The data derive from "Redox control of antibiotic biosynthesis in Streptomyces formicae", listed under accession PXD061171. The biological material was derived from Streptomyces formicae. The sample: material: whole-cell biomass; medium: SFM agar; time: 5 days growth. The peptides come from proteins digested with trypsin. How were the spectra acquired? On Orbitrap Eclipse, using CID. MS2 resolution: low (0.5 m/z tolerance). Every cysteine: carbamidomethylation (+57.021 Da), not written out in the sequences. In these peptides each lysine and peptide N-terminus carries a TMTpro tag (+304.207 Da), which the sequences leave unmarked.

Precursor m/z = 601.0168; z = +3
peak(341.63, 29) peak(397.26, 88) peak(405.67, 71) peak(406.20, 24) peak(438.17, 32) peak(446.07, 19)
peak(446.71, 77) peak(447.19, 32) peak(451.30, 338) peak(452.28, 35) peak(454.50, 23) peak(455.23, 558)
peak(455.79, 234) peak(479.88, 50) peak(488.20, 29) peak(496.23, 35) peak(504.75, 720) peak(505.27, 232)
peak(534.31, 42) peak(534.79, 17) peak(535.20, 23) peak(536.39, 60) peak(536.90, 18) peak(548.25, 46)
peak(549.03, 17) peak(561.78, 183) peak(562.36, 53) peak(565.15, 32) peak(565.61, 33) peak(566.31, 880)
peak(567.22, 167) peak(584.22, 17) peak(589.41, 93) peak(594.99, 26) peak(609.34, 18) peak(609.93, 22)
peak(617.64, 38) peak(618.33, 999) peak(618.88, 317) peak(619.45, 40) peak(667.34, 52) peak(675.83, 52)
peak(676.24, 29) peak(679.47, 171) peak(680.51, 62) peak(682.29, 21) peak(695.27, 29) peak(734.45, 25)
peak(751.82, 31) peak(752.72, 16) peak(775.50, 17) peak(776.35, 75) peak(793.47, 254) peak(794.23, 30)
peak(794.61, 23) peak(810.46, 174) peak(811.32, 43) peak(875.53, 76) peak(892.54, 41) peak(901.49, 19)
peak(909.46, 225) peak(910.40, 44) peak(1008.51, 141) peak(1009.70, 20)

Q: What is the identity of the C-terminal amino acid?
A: That is lysine (K).

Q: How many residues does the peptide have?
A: Peptide length = 10 residues.

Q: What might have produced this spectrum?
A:
1) TEFQVVNLDK, probability 0.99

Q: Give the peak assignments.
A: 397.26 is y4^2; 406.20 is b1; 451.30 is y1; 452.28 is y1+i; 455.23 is b5^2; 504.75 is b6^2; 561.78 is b7^2; 566.31 is y2; 567.22 is y2+i; 618.33 is b8^2; 675.83 is b9^2; 679.47 is y3; 680.51 is y3+i; 682.29 is b3; 793.47 is y4; 810.46 is b4; 811.32 is b4+i; 892.54 is y5; 909.46 is b5; 910.40 is b5+i; 1008.51 is b6; 1009.70 is b6+i